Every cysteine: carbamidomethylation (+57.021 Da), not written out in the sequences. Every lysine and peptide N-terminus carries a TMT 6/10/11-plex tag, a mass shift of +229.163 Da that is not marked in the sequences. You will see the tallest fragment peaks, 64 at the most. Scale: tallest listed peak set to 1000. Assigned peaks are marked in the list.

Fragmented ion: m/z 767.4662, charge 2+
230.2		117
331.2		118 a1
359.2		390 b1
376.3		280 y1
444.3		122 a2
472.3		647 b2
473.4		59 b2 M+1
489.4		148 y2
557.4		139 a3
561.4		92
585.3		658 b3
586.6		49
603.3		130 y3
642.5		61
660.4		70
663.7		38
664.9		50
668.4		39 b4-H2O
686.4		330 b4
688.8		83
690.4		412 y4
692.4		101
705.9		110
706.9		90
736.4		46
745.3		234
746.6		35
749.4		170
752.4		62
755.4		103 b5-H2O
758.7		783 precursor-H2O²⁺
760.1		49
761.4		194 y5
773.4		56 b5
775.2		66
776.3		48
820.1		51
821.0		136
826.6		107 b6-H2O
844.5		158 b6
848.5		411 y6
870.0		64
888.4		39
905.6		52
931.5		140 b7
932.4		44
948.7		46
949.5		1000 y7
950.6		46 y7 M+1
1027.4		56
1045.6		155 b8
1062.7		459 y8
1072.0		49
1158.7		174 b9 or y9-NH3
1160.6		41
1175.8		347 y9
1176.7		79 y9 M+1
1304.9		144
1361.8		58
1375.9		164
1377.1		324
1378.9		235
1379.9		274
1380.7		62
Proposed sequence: ELITSASNLK
How sure: confident, 99%
Theoretical neutral mass: 1532.9180 Da
Precursor error: -0.1 ppm
Cleavages seen: 9 of 9
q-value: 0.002
From protein: 13 kDa ribonucleoprotein-associated protein (PAPYR_1840, A0ABQ8USA7)
Measured neutral mass: 1532.918 Da
Stretches of unproven order: none

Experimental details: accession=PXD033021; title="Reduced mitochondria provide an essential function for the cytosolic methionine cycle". The specimen is from Paratrimastix pyriformis. Sample details: material: cells; tmt channels: differential centrifugation subcellular fractions (LOPIT). Digestion of the proteins employed trypsin. Instrument used: Orbitrap Fusion. Fragmentation used: CID. Fragments were measured at unit resolution, so match them within 0.5 m/z.